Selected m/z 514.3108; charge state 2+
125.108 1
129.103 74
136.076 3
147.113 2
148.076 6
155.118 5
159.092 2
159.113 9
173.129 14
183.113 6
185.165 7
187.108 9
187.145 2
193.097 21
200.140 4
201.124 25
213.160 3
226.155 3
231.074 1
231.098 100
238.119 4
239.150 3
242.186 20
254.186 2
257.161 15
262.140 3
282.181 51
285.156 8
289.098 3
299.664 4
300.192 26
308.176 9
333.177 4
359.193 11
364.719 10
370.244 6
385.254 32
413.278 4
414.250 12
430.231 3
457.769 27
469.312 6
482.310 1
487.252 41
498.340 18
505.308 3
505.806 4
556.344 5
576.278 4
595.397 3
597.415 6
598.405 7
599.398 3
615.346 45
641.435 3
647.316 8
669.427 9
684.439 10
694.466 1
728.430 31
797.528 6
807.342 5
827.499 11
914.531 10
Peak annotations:
m/z 231.10: y2
m/z 282.18: b3-H2O
m/z 615.35: y6
m/z 487.25: y5
m/z 385.25: int. KGAK
m/z 728.43: y7
m/z 457.77: y9^2
m/z 300.19: b3
m/z 201.12: b2
m/z 242.19: int. LK
m/z 257.16: int. KGA
m/z 173.13: a2
m/z 414.25: y8^2
m/z 359.19: y3
m/z 827.50: y8
m/z 364.72: y7^2
m/z 914.53: y9
m/z 308.18: y6^2
m/z 159.11: int. SV-CO
m/z 187.11: int. SV
m/z 669.43: b7
m/z 185.17: int. VL-CO
m/z 183.11: b2-H2O
m/z 797.53: b8
m/z 370.24: int. LKGA
m/z 413.28: b4
m/z 200.14: int. AK
m/z 299.66: y6-NH3^2
m/z 213.16: int. VL
m/z 226.16: int. KP
m/z 505.31: parent-H2O^2
m/z 641.44: a7
m/z 430.23: y4
Peptide call: LSVLKGAKPD
Certainty: 99%
Modified residues: none
Chemical formula: C46H82N12O14
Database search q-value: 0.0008
Source protein: Lens fiber major intrinsic protein (MIP, P30301)
Neutral mass: 1026.607 Da
Cleavage: one end was not made by the enzyme

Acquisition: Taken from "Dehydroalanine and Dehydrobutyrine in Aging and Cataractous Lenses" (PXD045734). Sample species: Homo sapiens. Experimental condition: material: lens fiber cells; extract: urea-insoluble fraction. For digestion, trypsin was used. Recorded with HCD fragmentation (instrument: Q Exactive).